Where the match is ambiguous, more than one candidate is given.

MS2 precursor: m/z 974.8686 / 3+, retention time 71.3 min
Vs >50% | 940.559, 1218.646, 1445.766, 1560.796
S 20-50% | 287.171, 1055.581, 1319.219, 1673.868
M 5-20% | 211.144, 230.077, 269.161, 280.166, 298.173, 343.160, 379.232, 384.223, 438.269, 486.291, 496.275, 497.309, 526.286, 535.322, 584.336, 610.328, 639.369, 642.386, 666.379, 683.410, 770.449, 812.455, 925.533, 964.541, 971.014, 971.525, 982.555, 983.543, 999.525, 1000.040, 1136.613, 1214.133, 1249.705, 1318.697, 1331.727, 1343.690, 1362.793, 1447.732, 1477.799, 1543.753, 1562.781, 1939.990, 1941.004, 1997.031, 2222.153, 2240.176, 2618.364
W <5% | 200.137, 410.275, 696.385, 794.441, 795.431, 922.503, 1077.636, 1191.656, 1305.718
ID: TGKPLSVELGPGLLN[Deamidated]NIYDGIQRPLEK (prob. 0.95); TGKPLSVELGPGLLNN[Deamidated]IYDGIQRPLEK (prob. 0.05)
Calculated monoisotopic mass: 2921.5862 Da; Error: -0.8 ppm; Share of listed intensity explained: 80%; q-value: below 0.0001; Protein match: V-type proton ATPase catalytic subunit A (SMACR_07533, A0A8S8ZUJ3); Position in protein: 302-328; Stretches of unproven order: T1-K3, G20-I21, P24-K27
What each peak is under the best match: {"211.144": "internal-PL", "230.077": "internal-N[Deamidated]N", "269.161": "b3-H2O", "280.166": "internal-PLS-H2O", "287.171": "b3", "298.173": "internal-PLS", "343.160": "internal-LN[Deamidated]N", "384.223": "b4", "486.291": "y4", "496.275": "internal-PGLLN[Deamidated]", "497.309": "b5", "526.286": "internal-PLSVE", "584.336": "b6", "639.369": "internal-PLSVEL", "642.386": "y5", "666.379": "y11++", "683.410": "b7", "770.449": "y6", "794.441": "b8-H2O", "795.431": "b8-NH3", "812.455": "b8", "922.503": "y16++", "925.533": "b9", "940.559": "y8", "964.541": "b10-H2O", "971.014": "y17++", "982.555": "b10", "999.525": "y18++", "1055.581": "y9", "1136.613": "b12", "1218.646": "y10", "1249.705": "b13", "1318.697": "y24++", "1331.727": "y11", "1362.793": "b14", "1445.766": "y12", "1477.799": "b15", "1543.753": "y13-NH3", "1560.796": "y13", "1673.868": "y14", "2222.153": "y20-H2O", "2240.176": "y20"}

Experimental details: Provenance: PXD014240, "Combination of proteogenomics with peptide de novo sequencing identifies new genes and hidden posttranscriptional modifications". The origin of the sample is Sordaria macrospora. Experimental condition: strain: R19027 (wild type); genotype: wild type; genome: PRJNA391581; material: mycelium; time: 7 days; medium: BMM liquid medium; method: trypsin digestion, pH 8. Protease: trypsin.